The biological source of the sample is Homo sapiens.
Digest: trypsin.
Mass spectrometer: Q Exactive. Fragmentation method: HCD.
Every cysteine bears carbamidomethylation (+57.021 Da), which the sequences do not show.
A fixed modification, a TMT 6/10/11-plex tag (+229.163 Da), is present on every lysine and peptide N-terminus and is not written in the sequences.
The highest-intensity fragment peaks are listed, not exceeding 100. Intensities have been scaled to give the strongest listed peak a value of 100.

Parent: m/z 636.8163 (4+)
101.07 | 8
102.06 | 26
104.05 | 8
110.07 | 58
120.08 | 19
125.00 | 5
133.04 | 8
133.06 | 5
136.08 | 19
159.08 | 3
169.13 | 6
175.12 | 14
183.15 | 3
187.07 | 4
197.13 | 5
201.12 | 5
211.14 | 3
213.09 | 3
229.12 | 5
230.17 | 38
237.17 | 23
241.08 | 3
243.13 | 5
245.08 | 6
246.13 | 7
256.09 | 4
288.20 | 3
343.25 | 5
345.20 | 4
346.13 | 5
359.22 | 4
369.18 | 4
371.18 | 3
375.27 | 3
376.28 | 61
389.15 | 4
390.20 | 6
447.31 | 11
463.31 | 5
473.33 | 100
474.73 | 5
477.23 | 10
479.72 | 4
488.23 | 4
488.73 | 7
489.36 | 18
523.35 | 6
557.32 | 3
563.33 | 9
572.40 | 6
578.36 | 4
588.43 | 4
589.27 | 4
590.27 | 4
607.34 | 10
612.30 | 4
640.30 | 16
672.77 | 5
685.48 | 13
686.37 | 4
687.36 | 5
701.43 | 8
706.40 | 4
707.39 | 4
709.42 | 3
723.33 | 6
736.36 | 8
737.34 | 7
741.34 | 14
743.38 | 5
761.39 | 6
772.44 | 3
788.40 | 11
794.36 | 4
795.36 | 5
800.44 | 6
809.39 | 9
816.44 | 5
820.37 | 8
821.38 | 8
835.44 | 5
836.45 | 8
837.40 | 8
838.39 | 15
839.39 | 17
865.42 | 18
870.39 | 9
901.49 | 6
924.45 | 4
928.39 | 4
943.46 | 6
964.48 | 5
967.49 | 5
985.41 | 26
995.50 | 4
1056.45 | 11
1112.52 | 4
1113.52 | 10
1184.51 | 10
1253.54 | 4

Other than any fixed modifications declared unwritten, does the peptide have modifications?
The answer is no.

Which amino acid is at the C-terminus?
K, that is, lysine.

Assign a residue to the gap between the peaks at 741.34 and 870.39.
Observed 129.05, residue mass 129.04, matched to glutamate (E).

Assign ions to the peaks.
376.28 y1 +K, 473.33 y2 +P, 237.17 y2 2+, 572.40 y3 +V, 701.43 y4 +E, 390.20 b1 +C, 477.23 b2 +S, 640.30 b3 +Y, 741.34 b4 +T, 870.39 b5 +E, 985.41 b6 +D, 1056.45 b7 +A, 1184.51 b8 +Q, 723.33 b4-H2O, 612.30 a3, 346.13 int(TED), 389.15 int(CID), 101.07 imm(Q), 102.06 imm(E), 133.04 imm(C(cam)), 136.08 imm(Y), 230.17 tag ion

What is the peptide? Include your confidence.
CSYTEDAQCIDGTIEVPK
Match probability: 99%

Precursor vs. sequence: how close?
Referenced to the computed m/z of 636.8145, the error is +2.8 ppm.

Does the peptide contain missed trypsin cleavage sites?
No missed sites.

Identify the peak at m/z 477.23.
m/z 477.23 is b2: the first 2 residues (CS), charge 1+.